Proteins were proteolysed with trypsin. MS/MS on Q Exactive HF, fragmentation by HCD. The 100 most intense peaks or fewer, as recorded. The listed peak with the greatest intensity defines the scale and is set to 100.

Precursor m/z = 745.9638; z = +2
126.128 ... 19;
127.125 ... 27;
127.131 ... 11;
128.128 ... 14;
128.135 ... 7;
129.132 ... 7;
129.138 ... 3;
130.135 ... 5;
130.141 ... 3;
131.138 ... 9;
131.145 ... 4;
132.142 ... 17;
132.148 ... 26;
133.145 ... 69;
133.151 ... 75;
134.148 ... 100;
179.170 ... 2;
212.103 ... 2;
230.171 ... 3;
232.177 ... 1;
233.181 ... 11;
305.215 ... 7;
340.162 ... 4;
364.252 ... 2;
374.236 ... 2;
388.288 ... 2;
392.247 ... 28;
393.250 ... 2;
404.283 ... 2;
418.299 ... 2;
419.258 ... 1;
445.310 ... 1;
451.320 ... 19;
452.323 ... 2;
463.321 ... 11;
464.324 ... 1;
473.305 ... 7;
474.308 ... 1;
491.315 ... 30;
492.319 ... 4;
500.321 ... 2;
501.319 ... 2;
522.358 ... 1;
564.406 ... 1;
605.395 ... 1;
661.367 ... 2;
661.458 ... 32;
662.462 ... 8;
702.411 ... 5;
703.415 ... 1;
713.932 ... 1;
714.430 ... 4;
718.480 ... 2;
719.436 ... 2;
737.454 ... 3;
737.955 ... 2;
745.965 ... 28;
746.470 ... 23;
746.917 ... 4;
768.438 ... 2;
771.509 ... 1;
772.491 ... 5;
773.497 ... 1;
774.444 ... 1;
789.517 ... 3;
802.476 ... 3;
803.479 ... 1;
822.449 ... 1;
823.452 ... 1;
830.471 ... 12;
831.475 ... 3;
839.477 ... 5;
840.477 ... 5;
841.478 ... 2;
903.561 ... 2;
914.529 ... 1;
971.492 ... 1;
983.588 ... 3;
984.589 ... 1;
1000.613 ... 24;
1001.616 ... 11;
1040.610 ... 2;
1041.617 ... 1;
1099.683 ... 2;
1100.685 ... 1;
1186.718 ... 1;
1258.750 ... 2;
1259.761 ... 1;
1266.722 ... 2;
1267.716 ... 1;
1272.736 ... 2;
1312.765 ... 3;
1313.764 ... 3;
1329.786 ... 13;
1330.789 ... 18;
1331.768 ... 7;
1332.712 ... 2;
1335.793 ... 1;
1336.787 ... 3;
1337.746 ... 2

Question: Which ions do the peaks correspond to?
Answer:
  451.320 y_1
  564.406 y_2
  661.458 y_3
  789.517 y_4
  903.561 y_5
  1000.613 y_6
  1099.683 y_7
  392.247 b_1
  491.315 b_2
  702.411 b_4
  830.471 b_5
  1040.610 b_7
  771.509 y_4-H2O
  772.491 y_4-NH3
  983.588 y_6-NH3
  473.305 b_2-H2O
  364.252 a_1
  463.321 a_2
  802.476 a_5
  737.454 precursor-NH3²⁺
  745.965 precursor²⁺
  212.103 PN internal
  340.162 PNQ internal
  305.215 whole tag
  126.128 reporter
  127.125 reporter
  127.131 reporter
  128.128 reporter
  128.135 reporter
  129.132 reporter
  129.138 reporter
  130.135 reporter
  130.141 reporter
  131.138 reporter
  131.145 reporter
  132.142 reporter
  132.148 reporter
  133.145 reporter
  133.151 reporter
  134.148 reporter
  393.250 b_1 13C
  452.323 y_1 13C
  464.324 a_2 13C
  474.308 b_2-H2O 13C
  492.319 b_2 13C
  662.462 y_3 13C
  703.415 b_4 13C
  737.955 precursor-NH3²⁺ 13C
  746.470 precursor²⁺ 13C
  773.497 y_4-NH3 13C
  803.479 a_5 13C
  831.475 b_5 13C
  984.589 y_6-NH3 13C
  1001.616 y_6 13C
  1041.617 b_7 13C
  1100.685 y_7 13C

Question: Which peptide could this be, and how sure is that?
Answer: (+304.21)-SVPNQPLK(+304.21)
Match confidence: 99%